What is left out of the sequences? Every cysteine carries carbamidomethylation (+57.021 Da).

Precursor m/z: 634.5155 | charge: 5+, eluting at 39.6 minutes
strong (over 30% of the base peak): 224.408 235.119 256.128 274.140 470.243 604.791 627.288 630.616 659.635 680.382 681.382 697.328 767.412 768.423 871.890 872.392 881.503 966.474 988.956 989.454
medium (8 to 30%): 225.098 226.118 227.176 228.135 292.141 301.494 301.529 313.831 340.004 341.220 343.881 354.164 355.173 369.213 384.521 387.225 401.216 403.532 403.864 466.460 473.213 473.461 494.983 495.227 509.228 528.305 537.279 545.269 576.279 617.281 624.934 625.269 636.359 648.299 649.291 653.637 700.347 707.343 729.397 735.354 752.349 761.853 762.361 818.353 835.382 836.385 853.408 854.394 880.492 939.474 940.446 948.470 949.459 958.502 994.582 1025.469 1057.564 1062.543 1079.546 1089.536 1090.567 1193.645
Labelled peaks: 292.14 is int. PHG, 313.83 is y8^3+, 384.52 is y10^3+, 401.22 is y3, 403.53 is y11^3+, 403.86 is y11^3+ iso1, 470.24 is y8^2+, 509.23 is b4, 576.28 is y10^2+, 604.79 is y11^2+, 627.29 is y17^3+, 636.36 is b12-18^2+, 659.64 is y18^3+, 697.33 is y13^2+, 752.35 is b7, 761.85 is y14^2+, 762.36 is y14^2+ iso1, 835.38 is b8-18, 836.39 is b8-18 iso1, 853.41 is b8, 871.89 is y16^2+, 872.39 is y16^2+ iso1, 939.47 is y8, 948.47 is b9-18, 949.46 is b9-17, 966.47 is b9, 988.96 is y18^2+, 989.45 is y18^2+ iso1, 1062.54 is b10-17, 1079.55 is b10
Match: WGQHSGVTLLLPHGYEGQGPDHSSARPER, probability 99%
Mods: none
Chemical formula: C138H206N44O43
Monoisotopic mass: 3167.5285 Da
Precursor error: +4.0 ppm
Intensity explained: 42%
Species: Streptomyces peucetius
Precursor neutral mass: 3167.541 Da

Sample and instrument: Taxon: Streptomyces peucetius subsp. caesius. Proteins were proteolysed with trypsin. Spectra were recorded on Q Exactive HF using HCD fragmentation.